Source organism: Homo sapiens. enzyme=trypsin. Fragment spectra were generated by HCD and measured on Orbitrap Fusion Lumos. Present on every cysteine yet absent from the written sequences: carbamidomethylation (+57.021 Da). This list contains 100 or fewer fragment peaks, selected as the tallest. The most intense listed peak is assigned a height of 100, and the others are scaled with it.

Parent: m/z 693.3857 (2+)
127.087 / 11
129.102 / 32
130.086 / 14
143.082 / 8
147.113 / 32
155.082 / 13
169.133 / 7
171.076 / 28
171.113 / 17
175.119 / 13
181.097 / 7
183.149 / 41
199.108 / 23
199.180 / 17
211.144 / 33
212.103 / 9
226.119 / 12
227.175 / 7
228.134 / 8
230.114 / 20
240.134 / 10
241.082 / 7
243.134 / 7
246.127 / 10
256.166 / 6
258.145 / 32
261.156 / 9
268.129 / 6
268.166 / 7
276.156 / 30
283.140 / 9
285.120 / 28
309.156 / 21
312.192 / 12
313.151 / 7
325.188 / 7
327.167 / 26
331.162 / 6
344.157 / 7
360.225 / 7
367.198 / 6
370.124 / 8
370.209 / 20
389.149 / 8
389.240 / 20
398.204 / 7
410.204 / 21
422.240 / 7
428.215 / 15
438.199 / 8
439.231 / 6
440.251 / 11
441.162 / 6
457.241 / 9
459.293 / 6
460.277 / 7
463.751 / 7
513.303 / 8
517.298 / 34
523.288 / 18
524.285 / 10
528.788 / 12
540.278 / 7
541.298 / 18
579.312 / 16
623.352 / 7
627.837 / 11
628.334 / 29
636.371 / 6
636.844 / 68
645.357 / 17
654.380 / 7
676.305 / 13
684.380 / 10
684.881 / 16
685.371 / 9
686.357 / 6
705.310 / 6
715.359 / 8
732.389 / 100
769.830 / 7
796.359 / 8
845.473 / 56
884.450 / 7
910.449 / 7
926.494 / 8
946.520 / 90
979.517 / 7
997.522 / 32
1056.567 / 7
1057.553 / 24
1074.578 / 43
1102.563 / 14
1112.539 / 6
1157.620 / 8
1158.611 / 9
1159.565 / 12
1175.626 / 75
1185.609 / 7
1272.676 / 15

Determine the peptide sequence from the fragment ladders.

Neutral precursor mass: 1384.757 Da, from m/z 693.3857 at charge 2+.

y fragments, read from the C-terminus, starting with one water and one proton (19.018):
y1 147.113: +128.095 = K
y2 276.156: +129.043 = E
y3 389.240: +113.084 = L/I
y4 460.277: +71.037 = A
y5 517.298: +57.021 = G
y6 645.357: +128.059 = Q
y7 732.389: +87.032 = S
y8 845.473: +113.084 = L/I
y9 946.520: +101.047 = T
y10 1074.578: +128.058 = Q
y11 1175.626: +101.048 = T
y12 1272.676: +97.050 = P
Subtracting the last y ion from MH+: 113.09 = L/I

b ions in order from the N-terminus, measured from a proton (1.007):
b2 211.144: +210.137 = a gap that could be L/I + P
b3 312.192: +101.048 = T
b4 440.251: +128.059 = Q
b5 541.298: +101.047 = T
b6 654.380: +113.082 = L/I
b? 926.494: +272.114 = an unresolved gap

The peptide in the match is LPTQTISQGAIEK, at 1384.756 Da by calculation. Note that the steps do not separate L from I.

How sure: 99%
Peaks accounted for:
- 129.102: y(1)-H2O+
- 130.086: y(1)-NH3+
- 147.113: y(1)+
- 171.113: internal-PT-CO
- 181.097: internal-PT-H2O
- 183.149: a(2)+
- 199.108: internal-PT
- 211.144: b(2)+
- 212.103: internal-TQ-H2O
- 230.114: internal-TQ
- 243.134: internal-IE
- 258.145: y(2)-H2O+
- 276.156: y(2)+
- 309.156: internal-PTQ-H2O
- 312.192: b(3)+
- 313.151: internal-TQT-H2O
- 327.167: internal-PTQ
- 331.162: internal-TQT
- 344.157: internal-SQGA
- 370.209: internal-QGAI
- 389.240: y(3)+
- 422.240: b(4)-H2O+
- 428.215: internal-PTQT
- 440.251: b(4)+
- 460.277: y(4)+
- 513.303: a(5)+
- 517.298: y(5)+
- 523.288: b(5)-H2O+
- 528.788: y(10)-H2O++
- 541.298: b(5)+
- 579.312: y(11)-H2O++
- 627.837: y(12)-H2O++
- 628.334: y(6)-NH3+
- 636.371: b(6)-H2O+
- 636.844: y(12)++
- 645.357: y(6)+
- 654.380: b(6)+
- 684.380: precursor-H2O++
- 684.881: precursor-H2O++ M+1
- 715.359: y(7)-NH3+
- 732.389: y(7)+
- 845.473: y(8)+
- 926.494: b(9)+
- 946.520: y(9)+
- 979.517: b(10)-H2O+
- 1056.567: y(10)-H2O+
- 1057.553: y(10)-NH3+
- 1074.578: y(10)+
- 1157.620: y(11)-H2O+
- 1158.611: y(11)-NH3+
- 1175.626: y(11)+
- 1272.676: y(12)+